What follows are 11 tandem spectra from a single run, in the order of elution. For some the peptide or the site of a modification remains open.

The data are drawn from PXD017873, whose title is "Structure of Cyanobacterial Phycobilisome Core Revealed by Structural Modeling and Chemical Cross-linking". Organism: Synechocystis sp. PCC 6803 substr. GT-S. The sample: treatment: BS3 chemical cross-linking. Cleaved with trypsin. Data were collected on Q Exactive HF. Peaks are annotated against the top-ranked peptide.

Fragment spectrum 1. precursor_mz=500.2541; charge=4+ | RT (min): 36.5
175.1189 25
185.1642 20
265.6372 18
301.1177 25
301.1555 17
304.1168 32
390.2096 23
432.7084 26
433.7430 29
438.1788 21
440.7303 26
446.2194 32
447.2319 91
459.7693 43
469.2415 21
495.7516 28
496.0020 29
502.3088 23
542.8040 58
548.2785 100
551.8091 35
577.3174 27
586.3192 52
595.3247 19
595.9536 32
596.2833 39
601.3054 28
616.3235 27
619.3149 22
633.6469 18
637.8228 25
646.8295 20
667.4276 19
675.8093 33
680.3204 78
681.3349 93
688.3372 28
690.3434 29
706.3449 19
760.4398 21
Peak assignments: none
Best hit: no reliable match

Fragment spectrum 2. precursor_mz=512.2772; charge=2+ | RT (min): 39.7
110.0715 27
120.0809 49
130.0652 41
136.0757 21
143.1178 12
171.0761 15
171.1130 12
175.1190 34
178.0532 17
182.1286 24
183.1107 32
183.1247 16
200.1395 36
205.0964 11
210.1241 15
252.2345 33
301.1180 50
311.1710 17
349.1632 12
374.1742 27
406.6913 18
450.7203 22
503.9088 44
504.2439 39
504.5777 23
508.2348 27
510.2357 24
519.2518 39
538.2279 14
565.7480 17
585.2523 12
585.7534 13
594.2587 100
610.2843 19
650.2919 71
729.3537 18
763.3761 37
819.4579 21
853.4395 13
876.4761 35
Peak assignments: 819.4579 -> y9, 876.4761 -> y10 +G, 205.0964 -> b2 +FG, 120.0809 -> imm(F)
Best hit: FGGSTGGLLSK
Confidence in the match: 60%

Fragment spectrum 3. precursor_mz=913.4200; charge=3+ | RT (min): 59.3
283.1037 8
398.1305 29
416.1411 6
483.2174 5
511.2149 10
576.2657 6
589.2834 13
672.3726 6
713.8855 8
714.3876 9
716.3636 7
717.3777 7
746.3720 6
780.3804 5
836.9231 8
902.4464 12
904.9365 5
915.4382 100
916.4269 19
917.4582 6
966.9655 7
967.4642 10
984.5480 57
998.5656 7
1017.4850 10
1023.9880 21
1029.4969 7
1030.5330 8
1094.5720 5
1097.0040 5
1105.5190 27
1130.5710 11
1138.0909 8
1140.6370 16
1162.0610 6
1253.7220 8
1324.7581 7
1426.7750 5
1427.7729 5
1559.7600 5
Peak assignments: 589.2834 -> y5, 717.3777 -> y6 +K, 1017.4850 -> y9 +NAD, 1130.5710 -> y10 +I, 1559.7600 -> y14, 780.3804 -> y14 2+, 836.9231 -> y15 2+ +I, 902.4464 -> y16 2+ +M, 966.9655 -> y17 2+ +E, 1023.9880 -> y18 2+ +N, 1105.5190 -> y19 2+ +Y, 1162.0610 -> y20 2+ +L, 416.1411 -> b4, 1097.0040 -> y19-NH3 2+, 283.1037 -> b3-H2O, 398.1305 -> b4-H2O, 511.2149 -> b5-H2O, 967.4642 -> y17 2+ iso1
Best hit: EGNDLYNEMIESNVINADKPEESK
Confidence in the match: 90%
Calculated mass: 2737.2389 Da
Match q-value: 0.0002
Order not shown by the fragments: E1-D4, E11-V14, N16-D18, P20-K24

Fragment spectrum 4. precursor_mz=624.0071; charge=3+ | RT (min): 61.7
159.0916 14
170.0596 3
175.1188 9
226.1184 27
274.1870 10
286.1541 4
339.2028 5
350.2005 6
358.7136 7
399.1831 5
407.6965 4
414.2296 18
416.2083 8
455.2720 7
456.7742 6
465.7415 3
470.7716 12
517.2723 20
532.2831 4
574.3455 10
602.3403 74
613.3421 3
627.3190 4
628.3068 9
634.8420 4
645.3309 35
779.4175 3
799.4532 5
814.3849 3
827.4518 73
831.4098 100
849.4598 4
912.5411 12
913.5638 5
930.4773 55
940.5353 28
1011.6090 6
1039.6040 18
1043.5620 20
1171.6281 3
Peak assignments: 175.1188 -> y1 +R, 274.1870 -> y2 +V, 517.2723 -> y4 +NE, 645.3309 -> y5 +Q, 831.4098 -> y6 +W, 416.2083 -> y6 2+, 930.4773 -> y7 +V, 465.7415 -> y7 2+, 1043.5620 -> y8 +I, 1171.6281 -> y9 +Q, 634.8420 -> y10 2+ +P, 455.2720 -> b4, 602.3403 -> b5 +F, 350.2005 -> b6 2+ +P, 827.4518 -> b7 +Q, 414.2296 -> b7 2+, 940.5353 -> b8 +I, 470.7716 -> b8 2+, 1039.6040 -> b9 +V, 613.3421 -> b10 2+ +W, 627.3190 -> y5-H2O, 628.3068 -> y5-NH3, 814.3849 -> y6-NH3, 407.6965 -> y6-NH3 2+, 574.3455 -> a5, 799.4532 -> a7, 912.5411 -> a8, 1011.6090 -> a9, 226.1184 -> internal PQ, 286.1541 -> internal VW, 339.2028 -> internal PQI, 159.0916 -> imm(W)
Best hit: RQLGFPQIVWQNEVR
Confidence in the match: 99%
Calculated mass: 1869.0009 Da
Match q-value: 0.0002
Order not shown by the fragments: R1-G4, N12-E13

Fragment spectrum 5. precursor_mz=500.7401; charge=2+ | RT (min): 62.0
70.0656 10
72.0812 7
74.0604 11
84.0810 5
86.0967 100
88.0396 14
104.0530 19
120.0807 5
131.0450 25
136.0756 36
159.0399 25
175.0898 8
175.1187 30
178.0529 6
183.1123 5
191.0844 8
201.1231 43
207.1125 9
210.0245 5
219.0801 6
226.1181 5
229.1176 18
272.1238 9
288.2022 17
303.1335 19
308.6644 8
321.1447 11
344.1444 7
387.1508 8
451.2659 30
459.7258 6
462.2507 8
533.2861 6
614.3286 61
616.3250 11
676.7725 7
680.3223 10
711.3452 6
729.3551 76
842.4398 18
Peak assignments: 175.1187 -> y1 +R, 201.1231 -> b2 +SL, 711.3452 -> b6, 183.1123 -> b2-H2O, 86.0967 -> imm(L/I), 88.0396 -> imm(D), 120.0807 -> imm(F)
Best hit: SLFESFDR
Confidence in the match: 25%

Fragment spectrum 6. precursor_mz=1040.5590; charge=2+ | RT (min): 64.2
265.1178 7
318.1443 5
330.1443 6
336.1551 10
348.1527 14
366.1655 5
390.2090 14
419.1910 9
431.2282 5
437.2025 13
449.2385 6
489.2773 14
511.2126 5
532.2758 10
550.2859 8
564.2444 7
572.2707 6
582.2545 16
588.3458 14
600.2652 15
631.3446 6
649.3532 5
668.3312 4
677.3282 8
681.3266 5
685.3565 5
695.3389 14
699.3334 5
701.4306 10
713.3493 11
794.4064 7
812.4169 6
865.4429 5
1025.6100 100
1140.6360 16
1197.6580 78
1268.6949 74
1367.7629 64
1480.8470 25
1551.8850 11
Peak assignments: 390.2090 -> y3 +NTR, 489.2773 -> y4 +V, 588.3458 -> y5 +V, 701.4306 -> y6 +I, 1025.6100 -> y9 +PNI, 1140.6360 -> y10 +D, 1197.6580 -> y11 +G, 1268.6949 -> y12 +A, 1367.7629 -> y13 +V, 1480.8470 -> y14 +I, 1551.8850 -> y15 +A, 265.1178 -> b2 +YT, 366.1655 -> b3 +T, 600.2652 -> b5 +YA, 713.3493 -> b6 +I, 812.4169 -> b7 +V, 348.1527 -> b3-H2O, 582.2545 -> b5-H2O, 695.3389 -> b6-H2O, 794.4064 -> b7-H2O, 865.4429 -> b8-H2O, 572.2707 -> a5, 685.3565 -> a6, 318.1443 -> internal TYA-H2O, 336.1551 -> internal TYA, 437.2025 -> internal TTYA, 449.2385 -> internal TYAI
Best hit: YTTYAIVAGDPNIIVVNTR
Confidence in the match: 99%
Calculated mass: 2079.1001 Da
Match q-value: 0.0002
Order not shown by the fragments: Y1-T2, P11-I13, N17-R19

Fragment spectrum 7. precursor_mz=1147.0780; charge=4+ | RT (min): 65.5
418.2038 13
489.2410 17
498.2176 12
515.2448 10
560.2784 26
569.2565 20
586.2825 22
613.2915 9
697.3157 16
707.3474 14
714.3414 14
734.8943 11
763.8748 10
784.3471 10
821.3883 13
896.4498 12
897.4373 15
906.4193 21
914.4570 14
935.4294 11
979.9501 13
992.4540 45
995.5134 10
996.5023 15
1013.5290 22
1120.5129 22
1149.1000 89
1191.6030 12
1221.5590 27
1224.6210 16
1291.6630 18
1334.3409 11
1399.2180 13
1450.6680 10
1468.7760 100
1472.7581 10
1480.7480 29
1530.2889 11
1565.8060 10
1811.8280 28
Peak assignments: none
Best hit: no peptide assigned

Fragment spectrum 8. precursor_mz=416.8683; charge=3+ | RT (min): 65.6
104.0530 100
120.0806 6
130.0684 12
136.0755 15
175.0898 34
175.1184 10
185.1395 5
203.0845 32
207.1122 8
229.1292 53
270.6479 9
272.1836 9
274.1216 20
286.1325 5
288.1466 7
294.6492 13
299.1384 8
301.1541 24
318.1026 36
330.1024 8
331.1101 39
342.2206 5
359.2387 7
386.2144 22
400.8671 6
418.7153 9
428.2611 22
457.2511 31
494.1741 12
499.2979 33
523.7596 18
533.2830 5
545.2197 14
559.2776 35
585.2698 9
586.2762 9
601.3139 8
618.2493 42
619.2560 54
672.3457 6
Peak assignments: none
Best hit: no confident match

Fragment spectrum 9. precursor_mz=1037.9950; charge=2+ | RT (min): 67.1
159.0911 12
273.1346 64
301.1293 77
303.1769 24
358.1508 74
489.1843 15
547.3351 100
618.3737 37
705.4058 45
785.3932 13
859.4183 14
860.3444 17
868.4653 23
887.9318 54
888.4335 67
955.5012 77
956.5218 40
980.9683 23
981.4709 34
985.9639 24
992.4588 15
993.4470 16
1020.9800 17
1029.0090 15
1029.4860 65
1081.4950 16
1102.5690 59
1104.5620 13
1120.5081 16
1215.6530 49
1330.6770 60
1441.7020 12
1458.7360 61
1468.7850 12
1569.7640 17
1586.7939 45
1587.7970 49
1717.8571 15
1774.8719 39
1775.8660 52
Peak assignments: 547.3351 -> y4, 618.3737 -> y5 +A, 705.4058 -> y6 +S, 868.4653 -> y7 +Y, 955.5012 -> y8 +S, 1102.5690 -> y9 +F, 1215.6530 -> y10 +L, 1330.6770 -> y11 +D, 1458.7360 -> y12 +Q, 1586.7939 -> y13 +Q, 1717.8571 -> y14 +M, 859.4183 -> y14 2+, 1774.8719 -> y15 +G, 887.9318 -> y15 2+, 980.9683 -> y16 2+ +W, 301.1293 -> b2 +NW, 358.1508 -> b3 +G, 489.1843 -> b4 +M, 860.3444 -> b7 +QQD, 1441.7020 -> y12-NH3, 1569.7640 -> y13-NH3, 785.3932 -> y13-NH3 2+, 273.1346 -> a2, 1029.4860 -> parent-NH3 2+, 159.0911 -> imm(W), 888.4335 -> y15 2+ iso1, 981.4709 -> y16 2+ iso1, 1587.7970 -> y13 iso1, 1775.8660 -> y15 iso1
Best hit: NWGMQQDLFSYSAPFRK
Confidence in the match: 99%
Calculated mass: 2073.9731 Da
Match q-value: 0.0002
Order not shown by the fragments: P14-K17

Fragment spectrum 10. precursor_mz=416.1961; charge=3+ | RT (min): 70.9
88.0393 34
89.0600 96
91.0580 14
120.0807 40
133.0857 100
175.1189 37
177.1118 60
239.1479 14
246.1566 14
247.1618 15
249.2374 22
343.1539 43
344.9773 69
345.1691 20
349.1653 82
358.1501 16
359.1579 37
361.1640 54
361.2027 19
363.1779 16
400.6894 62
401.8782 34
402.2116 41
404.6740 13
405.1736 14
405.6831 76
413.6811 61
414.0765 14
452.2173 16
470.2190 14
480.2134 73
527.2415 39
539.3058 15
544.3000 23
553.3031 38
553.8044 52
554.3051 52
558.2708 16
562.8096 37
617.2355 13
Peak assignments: none
Best hit: no confident match

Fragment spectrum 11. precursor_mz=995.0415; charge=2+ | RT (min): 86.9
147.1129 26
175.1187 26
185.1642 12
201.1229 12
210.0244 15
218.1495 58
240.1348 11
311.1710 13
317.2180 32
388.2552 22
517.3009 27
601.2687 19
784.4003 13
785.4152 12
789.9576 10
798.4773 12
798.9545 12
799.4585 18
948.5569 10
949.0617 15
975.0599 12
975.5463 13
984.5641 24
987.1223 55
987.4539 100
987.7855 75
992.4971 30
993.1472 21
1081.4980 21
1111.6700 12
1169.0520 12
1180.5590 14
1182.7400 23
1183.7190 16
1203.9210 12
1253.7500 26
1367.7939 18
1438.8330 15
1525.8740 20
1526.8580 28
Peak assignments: none
Best hit: none found